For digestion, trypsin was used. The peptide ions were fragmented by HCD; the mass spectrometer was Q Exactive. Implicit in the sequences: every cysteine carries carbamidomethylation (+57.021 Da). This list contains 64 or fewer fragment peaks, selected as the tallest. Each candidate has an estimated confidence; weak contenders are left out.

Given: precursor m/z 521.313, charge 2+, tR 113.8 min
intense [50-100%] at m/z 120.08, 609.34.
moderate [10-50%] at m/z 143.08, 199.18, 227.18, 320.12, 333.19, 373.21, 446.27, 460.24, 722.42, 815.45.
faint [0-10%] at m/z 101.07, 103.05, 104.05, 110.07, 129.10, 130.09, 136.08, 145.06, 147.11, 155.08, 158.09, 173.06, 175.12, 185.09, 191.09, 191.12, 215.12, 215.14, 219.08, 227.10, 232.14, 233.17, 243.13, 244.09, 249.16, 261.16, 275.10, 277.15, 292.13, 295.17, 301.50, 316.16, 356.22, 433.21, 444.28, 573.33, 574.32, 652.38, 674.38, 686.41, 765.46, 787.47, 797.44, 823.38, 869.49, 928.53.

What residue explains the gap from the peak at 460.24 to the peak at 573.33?
The gap amounts to 113.09; the matching residue is leucine or isoleucine (L/I) at residue mass 113.08.

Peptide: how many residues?
The peptide is 9 residues long.

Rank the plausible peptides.
LIELISPEK - almost certain, 99%

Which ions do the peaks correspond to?
| m/z | ion |
|---|---|
| 199.18 | a2 |
| 815.45 | y7 |
| 373.21 | y3 |
| 227.18 | b2 |
| 460.24 | y4 |
| 686.41 | y6 |
| 573.33 | y5 |
| 797.44 | y7-H2O |
| 356.22 | b3 |
| 928.53 | y8 |
| 147.11 | y1 |
| 129.10 | y1-H2O |
| 130.09 | y1-NH3 |